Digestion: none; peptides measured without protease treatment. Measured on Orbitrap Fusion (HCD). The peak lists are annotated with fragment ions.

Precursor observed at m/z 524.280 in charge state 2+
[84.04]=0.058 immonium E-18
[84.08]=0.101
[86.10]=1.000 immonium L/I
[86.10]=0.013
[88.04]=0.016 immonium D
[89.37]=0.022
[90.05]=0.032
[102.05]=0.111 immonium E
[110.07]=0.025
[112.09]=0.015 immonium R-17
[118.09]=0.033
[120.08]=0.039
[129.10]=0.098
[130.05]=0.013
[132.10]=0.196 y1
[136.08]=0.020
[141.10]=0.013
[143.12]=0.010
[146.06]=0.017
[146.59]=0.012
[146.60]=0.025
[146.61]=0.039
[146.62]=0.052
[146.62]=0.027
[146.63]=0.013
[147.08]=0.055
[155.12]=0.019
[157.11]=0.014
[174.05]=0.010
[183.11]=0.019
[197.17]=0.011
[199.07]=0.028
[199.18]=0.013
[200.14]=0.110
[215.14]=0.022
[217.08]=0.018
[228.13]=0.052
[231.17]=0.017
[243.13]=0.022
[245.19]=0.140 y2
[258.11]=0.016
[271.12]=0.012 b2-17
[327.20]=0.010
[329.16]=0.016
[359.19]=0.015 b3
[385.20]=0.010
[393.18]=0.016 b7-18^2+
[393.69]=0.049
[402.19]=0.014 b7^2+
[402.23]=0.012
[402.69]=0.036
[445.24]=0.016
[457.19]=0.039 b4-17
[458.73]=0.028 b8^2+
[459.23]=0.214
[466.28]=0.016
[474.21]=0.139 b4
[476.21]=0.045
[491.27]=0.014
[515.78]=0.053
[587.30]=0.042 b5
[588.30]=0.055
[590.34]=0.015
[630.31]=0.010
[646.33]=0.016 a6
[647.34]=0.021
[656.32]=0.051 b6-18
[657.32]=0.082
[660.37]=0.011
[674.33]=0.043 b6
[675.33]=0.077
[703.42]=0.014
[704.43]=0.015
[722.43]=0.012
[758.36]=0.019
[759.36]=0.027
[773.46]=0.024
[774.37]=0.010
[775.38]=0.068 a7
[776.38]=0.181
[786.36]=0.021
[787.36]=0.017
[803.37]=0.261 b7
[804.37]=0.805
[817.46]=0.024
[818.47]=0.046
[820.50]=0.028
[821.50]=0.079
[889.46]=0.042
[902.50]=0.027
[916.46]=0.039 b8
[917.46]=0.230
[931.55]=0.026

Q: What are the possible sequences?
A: RMADLSELL
Confidence: firm

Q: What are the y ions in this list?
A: y1 and y2.

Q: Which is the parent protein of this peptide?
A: Heme oxygenase 2 (HMOX2, P30519), residues 29 to 37.

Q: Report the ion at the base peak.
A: m/z 86.10 represents immonium L/I, namely the immonium ion of leucine or isoleucine.